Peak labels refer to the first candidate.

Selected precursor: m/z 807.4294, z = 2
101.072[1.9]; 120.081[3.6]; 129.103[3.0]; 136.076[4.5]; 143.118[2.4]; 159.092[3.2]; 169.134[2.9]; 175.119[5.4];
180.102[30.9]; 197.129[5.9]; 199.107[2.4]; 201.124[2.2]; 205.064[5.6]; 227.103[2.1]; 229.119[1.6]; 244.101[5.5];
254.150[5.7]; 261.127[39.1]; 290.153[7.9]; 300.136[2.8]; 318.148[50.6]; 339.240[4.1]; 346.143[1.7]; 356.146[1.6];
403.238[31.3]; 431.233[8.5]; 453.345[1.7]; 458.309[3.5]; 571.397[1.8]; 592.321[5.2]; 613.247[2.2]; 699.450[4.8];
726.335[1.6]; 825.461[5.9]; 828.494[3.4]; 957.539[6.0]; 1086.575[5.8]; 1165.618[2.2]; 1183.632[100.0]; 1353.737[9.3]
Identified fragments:
| m/z | ion |
|---|---|
| 1183.63 | y10 |
| 318.15 | b3 |
| 261.13 | b2 |
| 403.24 | a4 |
| 1353.74 | y12 |
| 431.23 | b4 |
| 290.15 | a3 |
| 957.54 | y8 |
| 197.13 | b2-CH4SO |
| 1086.58 | y9 |
| 254.15 | b3-CH4SO |
| 205.06 | M[+15.9949]G internal |
| 175.12 | y1 |
| 592.32 | y10²⁺ |
| 699.45 | y6 |
| 458.31 | y4 |
| 828.49 | y7 |
| 300.14 | b3-H2O |
| 199.11 | PE-CO internal |
| 1165.62 | y10-H2O |
| 613.25 | PEEEQ internal |
| 227.10 | PE internal |
| 101.07 | imm. Q |
| 571.40 | y5 |
| 726.34 | PEEEQI internal |
| 356.15 | PEE internal |
Candidate peptides:
  IM[+15.9949]GIPEEEQIGLLR: 99%
Mods: oxidation on M2
Elemental formula: C70H120N18O23S
Calculated mass: 1612.8494 Da
Mass error: -3.2 ppm
Matched intensity: 81%
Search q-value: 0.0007
Precursor neutral mass: 1612.844 Da

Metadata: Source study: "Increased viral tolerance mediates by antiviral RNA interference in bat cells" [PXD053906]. The sample analysed here came from Pteropus alecto. Sample details: strain: PaKi (bat kidney cell line); material: cell lysate immunoprecipitate; treatment: Sindbis virus (SINV-GFP) infection; dose: MOI 0.5; time: 24 h post infection; extract: IgG control pull-down. The peptides come from proteins digested with trypsin. Data were collected with HCD fragmentation on Q Exactive HF.